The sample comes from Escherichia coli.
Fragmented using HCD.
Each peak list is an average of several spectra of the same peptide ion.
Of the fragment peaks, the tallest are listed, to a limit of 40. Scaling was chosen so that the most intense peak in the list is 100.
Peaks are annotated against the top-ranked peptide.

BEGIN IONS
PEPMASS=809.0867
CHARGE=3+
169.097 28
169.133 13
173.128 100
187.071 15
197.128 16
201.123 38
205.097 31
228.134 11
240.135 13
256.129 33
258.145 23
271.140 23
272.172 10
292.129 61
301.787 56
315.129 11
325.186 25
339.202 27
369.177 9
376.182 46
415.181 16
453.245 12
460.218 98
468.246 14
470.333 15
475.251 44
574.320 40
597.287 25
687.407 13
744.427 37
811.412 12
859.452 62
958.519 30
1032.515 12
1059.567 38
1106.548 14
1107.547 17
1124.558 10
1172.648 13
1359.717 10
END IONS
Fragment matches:
376.182  y3
475.251  y4
574.320  y5
687.407  y6
744.427  y7
859.452  y8
958.519  y9
1059.567  y10
1172.648  y11
201.123  b2
811.412  b8
1124.558  b11
468.246  b5-H2O
597.287  b6-H2O
1106.548  b11-H2O
173.128  a2
169.133  int(PV-CO)
187.071  int(GE)
197.128  int(PV)
228.134  int(VQ)
315.129  int(QGE)
325.186  int(PVQ)
415.181  int(N[Deamidated]GLE)
453.245  int(PVQQ)
1107.547  b11-H2O iso1
Ranked matches: {"TVN[Deamidated]GLEPVQQGEITVDGIVVNDK": 0.99}
Theoretical neutral mass: 2424.2384 Da | Share of listed intensity explained: 60% | Cleavages seen: 12 of 22 | Protein: Glutamate/aspartate import ATP-binding protein GltL (gltL, P0AAG3) | Location: 46-68 | Taxon: Escherichia coli | Residues the ladder does not order: T1-V2, N3-V8, Q9-G11, N21-K23